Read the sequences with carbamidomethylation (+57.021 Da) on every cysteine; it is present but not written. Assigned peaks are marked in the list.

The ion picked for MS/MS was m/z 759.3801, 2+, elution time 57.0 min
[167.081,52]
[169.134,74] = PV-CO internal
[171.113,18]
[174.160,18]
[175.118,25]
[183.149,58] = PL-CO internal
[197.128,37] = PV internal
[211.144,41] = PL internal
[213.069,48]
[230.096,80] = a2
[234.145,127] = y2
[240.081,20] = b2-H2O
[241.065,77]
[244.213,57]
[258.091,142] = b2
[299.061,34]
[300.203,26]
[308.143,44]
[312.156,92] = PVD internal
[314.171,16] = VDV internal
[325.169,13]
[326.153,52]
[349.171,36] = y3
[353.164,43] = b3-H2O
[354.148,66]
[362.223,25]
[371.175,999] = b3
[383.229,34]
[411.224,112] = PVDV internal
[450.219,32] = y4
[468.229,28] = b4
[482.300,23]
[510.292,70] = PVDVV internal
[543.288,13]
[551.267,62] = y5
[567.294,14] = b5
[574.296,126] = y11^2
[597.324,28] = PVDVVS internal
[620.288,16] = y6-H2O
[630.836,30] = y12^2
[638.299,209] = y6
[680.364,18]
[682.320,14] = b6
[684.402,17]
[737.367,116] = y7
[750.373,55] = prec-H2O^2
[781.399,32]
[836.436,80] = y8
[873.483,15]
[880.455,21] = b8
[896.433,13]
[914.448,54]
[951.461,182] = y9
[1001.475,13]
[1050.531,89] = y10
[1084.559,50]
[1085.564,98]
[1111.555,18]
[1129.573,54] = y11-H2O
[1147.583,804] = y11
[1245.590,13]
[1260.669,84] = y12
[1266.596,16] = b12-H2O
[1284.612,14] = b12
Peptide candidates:
1) CPLPVDVVSTTDSK, 99%
Mods: only the fixed ones | Theoretical neutral mass: 1516.7443 Da | Error: +0.9 ppm | Matched intensity: 81% | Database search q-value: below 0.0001 | Protein's organism: Entamoeba histolytica | Neutral mass: 1516.746 Da

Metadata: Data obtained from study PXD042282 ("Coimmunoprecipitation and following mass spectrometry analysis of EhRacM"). The sample comes from Entamoeba histolytica HM-1:IMSS. The study asks which proteins bind the Rho small GTPase EhRacM, a negative regulator of macropinocytosis in Entamoeba histolytica. HA-tagged EhRacM and an empty HA vector (mock) were expressed in trophozoites, crosslinked, and immunoprecipitated with anti-HA. Three independent co-IP pairs were analysed by shotgun proteomics. Protease for the digest: trypsin. The peptides were measured on Orbitrap Fusion Lumos.